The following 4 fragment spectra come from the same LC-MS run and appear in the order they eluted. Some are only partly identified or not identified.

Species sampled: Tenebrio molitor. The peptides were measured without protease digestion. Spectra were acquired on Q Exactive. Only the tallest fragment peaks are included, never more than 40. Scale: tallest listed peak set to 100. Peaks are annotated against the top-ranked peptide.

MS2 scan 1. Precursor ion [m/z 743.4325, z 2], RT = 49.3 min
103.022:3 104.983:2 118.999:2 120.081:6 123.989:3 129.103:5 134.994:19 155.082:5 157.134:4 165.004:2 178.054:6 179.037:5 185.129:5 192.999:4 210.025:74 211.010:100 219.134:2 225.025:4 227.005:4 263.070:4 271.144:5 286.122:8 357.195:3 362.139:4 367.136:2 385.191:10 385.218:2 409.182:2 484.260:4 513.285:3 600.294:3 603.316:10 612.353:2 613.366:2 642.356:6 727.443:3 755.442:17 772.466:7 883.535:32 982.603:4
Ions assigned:
219.134: y2
385.218: b3
603.316: y6
642.356: b6
727.443: a7
755.442: b7
883.535: b8
Peptide candidates:
* RVETGVLKPGMVVT - probable
Chemical formula: C65H116N18O19S; Precursor error: +8.0 ppm; Explained intensity: 19%

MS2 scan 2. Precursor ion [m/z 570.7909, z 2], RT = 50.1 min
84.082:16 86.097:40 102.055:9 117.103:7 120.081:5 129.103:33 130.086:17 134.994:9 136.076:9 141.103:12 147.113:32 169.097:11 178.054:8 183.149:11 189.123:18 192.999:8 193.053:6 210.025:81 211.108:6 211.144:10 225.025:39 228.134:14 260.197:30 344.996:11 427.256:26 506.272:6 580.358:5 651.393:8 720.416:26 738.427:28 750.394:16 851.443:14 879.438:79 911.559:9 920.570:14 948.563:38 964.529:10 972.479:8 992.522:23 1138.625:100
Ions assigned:
86.097: immonium L/I
120.081: immonium F
141.103: a2
169.097: b2
972.479: y9
Peptide candidates:
* PAPATTFAHLD - possible
* PAPAPGSGLWST - unlikely
More than one peptide fits the precursor and some of the fragments.

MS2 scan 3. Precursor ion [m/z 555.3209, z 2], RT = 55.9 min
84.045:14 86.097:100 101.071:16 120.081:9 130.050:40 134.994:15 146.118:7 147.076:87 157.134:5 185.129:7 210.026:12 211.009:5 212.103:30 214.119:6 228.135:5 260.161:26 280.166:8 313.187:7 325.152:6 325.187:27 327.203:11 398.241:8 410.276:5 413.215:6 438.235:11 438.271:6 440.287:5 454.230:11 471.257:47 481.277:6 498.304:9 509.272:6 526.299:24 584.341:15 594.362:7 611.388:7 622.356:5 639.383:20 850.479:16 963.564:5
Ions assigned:
84.045: immonium Q-NH3
86.097: immonium L/I
101.071: immonium Q
130.050: y1-NH3
147.076: y1
157.134: a2
185.129: b2
212.103: int(PN)
214.119: int(GGV)
228.135: int(NI)
260.161: y2
313.187: b3
325.187: int(LPN)
327.203: int(GGVL)
438.271: int(LPNI)
454.230: y4-NH3
471.257: y4
498.304: a6
509.272: b6-NH3
526.299: b6
584.341: y5
611.388: a7
622.356: b7-NH3
639.383: b7
850.479: b9
963.564: b10
Peptide candidates:
* IAQGGVLPNIQ - confident
Chemical formula: C49H84N14O15; Precursor error: +2.9 ppm; Explained intensity: 84%

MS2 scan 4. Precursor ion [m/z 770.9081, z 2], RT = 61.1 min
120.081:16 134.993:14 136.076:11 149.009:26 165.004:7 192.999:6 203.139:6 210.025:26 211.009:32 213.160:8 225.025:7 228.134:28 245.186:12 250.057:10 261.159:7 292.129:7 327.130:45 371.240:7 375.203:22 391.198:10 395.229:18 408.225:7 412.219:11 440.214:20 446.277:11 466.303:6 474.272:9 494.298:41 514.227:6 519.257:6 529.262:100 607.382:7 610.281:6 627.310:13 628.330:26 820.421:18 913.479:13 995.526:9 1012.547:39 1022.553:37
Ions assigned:
136.076: immonium Y
203.139: y2
228.134: b2
327.130: int(PGGD)
391.198: b3
395.229: int(PPTV)
440.214: int(PGGDL)
494.298: int(PPTVV)
519.257: b4
529.262: y6
628.330: y7
913.479: b8
995.526: b9-NH3
1012.547: b9
1022.553: y11
Peptide candidates:
* INYQPPTVVPGGDLA - probable
Chemical formula: C70H109N17O22; Precursor error: +5.4 ppm; Explained intensity: 57%